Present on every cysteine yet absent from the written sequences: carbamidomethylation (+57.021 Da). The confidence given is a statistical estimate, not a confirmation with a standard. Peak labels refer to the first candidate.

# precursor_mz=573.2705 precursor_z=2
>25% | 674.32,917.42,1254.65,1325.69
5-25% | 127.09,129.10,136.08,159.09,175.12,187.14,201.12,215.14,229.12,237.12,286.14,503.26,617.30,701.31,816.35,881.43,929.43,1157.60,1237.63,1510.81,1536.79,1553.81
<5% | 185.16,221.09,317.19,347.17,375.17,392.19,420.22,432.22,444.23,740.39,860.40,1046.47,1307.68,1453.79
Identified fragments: 175.12 y1 | 317.19 y3 | 432.22 y4 | 503.26 y5 | 617.30 y6 | 674.32 y7 | 860.40 y8 | 917.42 y9 | 1046.47 y10 | 229.12 b2 | 286.14 b3 | 201.12 a2 | 159.09 Imm-W
Likeliest peptide: VEGWGNADAAR
Posterior probability: 99%
Precursor mass error: +0.3 ppm
Bonds covered: 9 of 10
Protein: Inorganic pyrophosphatase (ppa, Q9HWZ6)
Organism: Pseudomonas aeruginosa
Residues whose order the peaks leave open: none

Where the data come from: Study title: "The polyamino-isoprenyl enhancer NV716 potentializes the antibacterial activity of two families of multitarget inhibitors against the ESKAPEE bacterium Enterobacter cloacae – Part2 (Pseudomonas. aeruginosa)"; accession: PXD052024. Material from Pseudomonas aeruginosa BWHPSA046 was analysed. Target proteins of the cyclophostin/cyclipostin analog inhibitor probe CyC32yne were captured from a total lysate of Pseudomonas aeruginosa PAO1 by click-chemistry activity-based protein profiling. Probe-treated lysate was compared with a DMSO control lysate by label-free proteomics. Sample details: strain: PAO1; material: total cell lysate; extract: streptavidin enrichment of desthiobiotin-clicked proteins. Cleaved with trypsin. Instrument of acquisition: Q Exactive Plus. Processing: isotope clusters collapsed and converted to charge 1; other peaks left as measured.